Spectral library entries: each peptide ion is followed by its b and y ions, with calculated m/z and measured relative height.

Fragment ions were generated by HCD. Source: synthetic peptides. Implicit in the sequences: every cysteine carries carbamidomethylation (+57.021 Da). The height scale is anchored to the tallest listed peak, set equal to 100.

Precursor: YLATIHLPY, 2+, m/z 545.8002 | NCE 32
• 182.081:29 "y1"
• 277.155:87 "b2"
• 279.134:100 "y2"
• 348.192:10 "b3"
• 350.195:3 "b6(2+)"
• 392.218:19 "y3"
• 406.737:1 "b7(2+)"
• 407.727:1 "y7(2+)"
• 449.239:5 "b4"
• 455.263:4 "b8(2+)"
• 529.277:18 "y4"
• 562.324:2 "b5"
• 642.361:5 "y5"
• 699.382:17 "b6"
• 743.409:10 "y6"
• 812.466:8 "b7"
• 814.446:49 "y7"
• 927.530:10 "y8"

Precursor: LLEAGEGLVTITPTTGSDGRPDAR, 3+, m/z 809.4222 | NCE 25
• 175.119:2 "y1"
• 227.175:54 "b2"
• 246.156:38 "y2"
• 336.183:2 "y6(2+)"
• 356.218:30 "b3"
• 427.255:13 "b4"
• 458.236:2 "y4"
• 465.723:2 "y9(2+)"
• 484.277:6 "b5"
• 516.247:2 "y10(2+)"
• 613.319:11 "b6"
• 615.297:19 "y12(2+)"
• 665.821:32 "y13(2+)"
• 670.341:11 "b7"
• 671.358:11 "y6"
• 722.363:29 "y14(2+)"
• 772.887:98 "y15(2+)"
• 783.425:15 "b8"
• 822.421:100 "y16(2+)"
• 878.963:21 "y17(2+)"
• 882.493:9 "b9"
• 907.474:84 "y18(2+)"
• 971.995:23 "y19(2+)"
• 983.541:5 "b10"
• 1000.506:61 "y20(2+)"
• 1031.486:2 "y10"
• 1036.024:49 "y21(2+)"
• 1100.546:53 "y22(2+)"
• 1157.088:3 "y23(2+)"
• 1229.587:1 "y12"

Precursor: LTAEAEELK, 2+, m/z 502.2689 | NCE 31
• 147.113:6 "y1"
• 215.139:28 "b2"
• 260.197:11 "y2"
• 389.239:7 "y3"
• 395.203:1 "y7(2+)"
• 415.219:1 "b4"
• 445.727:2 "y8(2+)"
• 518.282:7 "y4"
• 589.319:32 "y5"
• 615.298:3 "b6"
• 718.362:30 "y6"
• 744.341:1 "b7"
• 789.399:100 "y7"
• 890.447:51 "y8"

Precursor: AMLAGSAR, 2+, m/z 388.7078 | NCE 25
• 175.119:15 "y1"
• 203.085:55 "b2"
• 287.669:9 "y6(2+)"
• 316.169:16 "b3"
• 333.188:3 "y3"
• 353.189:1 "y7(2+)"
• 390.210:61 "y4"
• 461.247:98 "y5"
• 574.331:100 "y6"
• 705.371:1 "y7"

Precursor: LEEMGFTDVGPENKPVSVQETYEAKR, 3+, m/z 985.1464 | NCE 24
• 175.119:8 "y1"
• 243.134:36 "b2"
• 303.214:1 "y2"
• 372.177:39 "b3"
• 374.251:3 "y3"
• 503.217:8 "b4"
• 503.294:1 "y4"
• 512.757:2 "y8(2+)"
• 560.238:7 "b5"
• 562.291:2 "y9(2+)"
• 605.807:7 "y10(2+)"
• 666.357:4 "y5"
• 703.867:16 "y12(2+)"
• 707.307:11 "b6"
• 767.405:7 "y6"
• 767.915:4 "y13(2+)"
• 808.355:4 "b7"
• 824.936:5 "y14(2+)"
• 896.447:9 "y7"
• 915.933:1 "b17(2+)"
• 923.382:11 "b8"
• 937.984:27 "y16(2+)"
• 965.467:1 "b18(2+)"
• 966.495:100 "y17(2+)"
• 1016.029:31 "y18(2+)"
• 1022.450:15 "b9"
• 1024.506:14 "y8"
• 1073.542:24 "y19(2+)"
• 1079.471:5 "b10"
• 1094.017:2 "b20(2+)"
• 1123.574:4 "y9"
• 1124.066:48 "y20(2+)"
• 1197.600:19 "y21(2+)"
• 1210.606:8 "y10"
• 1226.111:54 "y22(2+)"
• 1290.594:1 "b23(2+)"
• 1291.631:23 "y23(2+)"
• 1305.567:2 "b12"
• 1309.675:1 "y11"
• 1356.153:21 "y24(2+)"
• 1406.727:14 "y12"
• 1547.705:1 "b14"
• 1743.826:2 "b16"

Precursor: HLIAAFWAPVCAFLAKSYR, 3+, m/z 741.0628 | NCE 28
• 175.119:22 "y1"
• 251.150:75 "b2"
• 364.234:21 "b3"
• 624.346:19 "y5"
• 653.377:22 "b6"
• 656.348:96 "y11(2+)"
• 691.866:26 "y12(2+)"
• 737.430:17 "y6"
• 784.906:17 "y13(2+)"
• 839.456:23 "b7"
• 858.440:22 "y14(2+)"
• 893.958:17 "y15(2+)"
• 910.493:47 "b8"
• 929.477:46 "y16(2+)"
• 986.019:100 "y17(2+)"
• 1106.615:15 "b10"
• 1115.567:30 "y9"
• 1311.688:82 "y11"

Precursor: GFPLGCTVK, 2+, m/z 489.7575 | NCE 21
• 147.113:1 "y1"
• 205.097:5 "b2"
• 302.150:1 "b3"
• 347.229:1 "y3"
• 387.713:100 "y7(2+)"
• 415.234:1 "b4"
• 461.247:1 "y8(2+)"
• 472.255:1 "b5"
• 507.260:1 "y4"
• 564.281:4 "y5"
• 677.365:2 "y6"
• 774.418:18 "y7"

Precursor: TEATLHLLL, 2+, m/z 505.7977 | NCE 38
• 132.102:28 "y1"
• 231.098:100 "b2"
• 245.186:13 "y2"
• 302.135:11 "b3"
• 327.166:15 "b6(2+)"
• 403.182:8 "b4"
• 495.329:22 "y4"
• 516.266:8 "b5"
• 653.325:24 "b6"
• 766.409:6 "b7"
• 780.498:11 "y7"

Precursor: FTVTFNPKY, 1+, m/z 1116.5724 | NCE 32
• 249.123:51 "b2"
• 310.176:46 "y2"
• 348.192:9 "b3"
• 407.229:100 "y3"
• 449.239:30 "b4"
• 521.272:29 "y4"
• 596.308:6 "b5"
• 668.340:11 "y5"
• 710.351:9 "b6"
• 769.388:16 "y6"
• 807.404:1 "b7"
• 868.456:6 "y7"
• 935.499:1 "b8"
• 969.504:2 "y8"